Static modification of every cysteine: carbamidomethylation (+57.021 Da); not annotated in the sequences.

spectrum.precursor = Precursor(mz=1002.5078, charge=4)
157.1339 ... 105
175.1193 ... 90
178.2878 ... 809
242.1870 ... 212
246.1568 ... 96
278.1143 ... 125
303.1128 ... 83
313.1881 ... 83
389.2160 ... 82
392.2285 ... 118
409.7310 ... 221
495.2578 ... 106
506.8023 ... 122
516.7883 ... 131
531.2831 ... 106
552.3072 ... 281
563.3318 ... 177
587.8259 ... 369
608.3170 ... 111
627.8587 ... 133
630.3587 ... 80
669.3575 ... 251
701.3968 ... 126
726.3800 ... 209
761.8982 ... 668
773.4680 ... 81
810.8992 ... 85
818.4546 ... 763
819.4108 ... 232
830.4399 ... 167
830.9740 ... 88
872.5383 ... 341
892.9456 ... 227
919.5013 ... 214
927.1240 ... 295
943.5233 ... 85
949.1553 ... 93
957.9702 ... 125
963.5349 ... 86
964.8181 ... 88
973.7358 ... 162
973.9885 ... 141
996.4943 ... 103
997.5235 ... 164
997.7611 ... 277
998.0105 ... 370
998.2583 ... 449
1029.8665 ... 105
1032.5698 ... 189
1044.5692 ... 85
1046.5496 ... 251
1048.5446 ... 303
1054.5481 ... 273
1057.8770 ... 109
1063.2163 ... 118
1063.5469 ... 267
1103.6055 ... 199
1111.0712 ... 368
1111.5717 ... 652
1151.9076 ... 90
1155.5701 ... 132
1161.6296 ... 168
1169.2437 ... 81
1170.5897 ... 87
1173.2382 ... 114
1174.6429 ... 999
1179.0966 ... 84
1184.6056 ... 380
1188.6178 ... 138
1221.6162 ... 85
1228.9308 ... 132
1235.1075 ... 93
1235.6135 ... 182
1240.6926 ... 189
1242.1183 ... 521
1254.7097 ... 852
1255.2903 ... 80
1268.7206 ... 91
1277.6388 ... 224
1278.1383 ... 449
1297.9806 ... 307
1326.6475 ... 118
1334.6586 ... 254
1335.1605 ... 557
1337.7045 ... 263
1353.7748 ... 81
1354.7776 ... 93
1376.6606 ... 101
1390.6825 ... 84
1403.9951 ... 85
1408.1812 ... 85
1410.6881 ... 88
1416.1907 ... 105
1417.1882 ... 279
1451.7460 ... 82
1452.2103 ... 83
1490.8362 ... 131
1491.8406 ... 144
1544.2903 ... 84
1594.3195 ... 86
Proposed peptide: AIQLHPLVCAAYNADFDGDQM[Oxidation]AVHVPLTLEAQLE[Methyl]AR
Match confidence: very likely
Runners-up: n/a
Modifications: oxidation on M21 and methylation on E34 | Calculated mass: 4005.9717 Da | Share of listed intensity explained: 40% | Backbone bonds with an ion: 26 of 35 | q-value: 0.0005 | Source protein: DNA-directed RNA polymerase subunit beta' (rpoC, P0A8T8) | Position in protein: 446-481 | Species: Escherichia coli | Order not fixed by the main ion series: A1-Q3, L4-H5, P6-L7, G18-M21, A22-V23, P26-L27
Fragment ions: 157.1339 (a2+); 175.1193 (y1+); 246.1568 (y2+); 278.1143 (internal-YN); 303.1128 (internal-CAA); 313.1881 (b3+); 389.2160 (y3+); 516.7883 (b9++); 552.3072 (b10++); 563.3318 (b5+); 587.8259 (b11++); 627.8587 (y11++); 630.3587 (y5+); 669.3575 (b12++); 701.3968 (y6+); 726.3800 (b13++); 761.8982 (b14++); 773.4680 (b7+); 810.8992 (b15-NH3++); 819.4108 (b15++); 830.4399 (y7+); 830.9740 (y15++); 872.5383 (b8+); 892.9456 (b16++); 943.5233 (y8+); 1032.5698 (b9+); 1044.5692 (y9+); 1054.5481 (y19++); 1103.6055 (b10+); 1169.2437 (b32+++); 1174.6429 (b11+); 1254.7097 (y11+); 1326.6475 (y24-H2O++); 1337.7045 (b12+); 1353.7748 (y12+); 1354.7776 (y12+ 13C); 1408.1812 (y25-H2O++); 1417.1882 (y25++); 1451.7460 (b13+); 1490.8362 (y13+); 1491.8406 (y13+ 13C)

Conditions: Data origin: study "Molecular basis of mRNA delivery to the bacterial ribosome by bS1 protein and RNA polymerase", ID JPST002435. The biological material was derived from Escherichia coli. Conditions of this sample: fraction: peptide SEC fraction 5. The sample was digested using trypsin. Instrument = Orbitrap Fusion Lumos; fragmentation = HCD.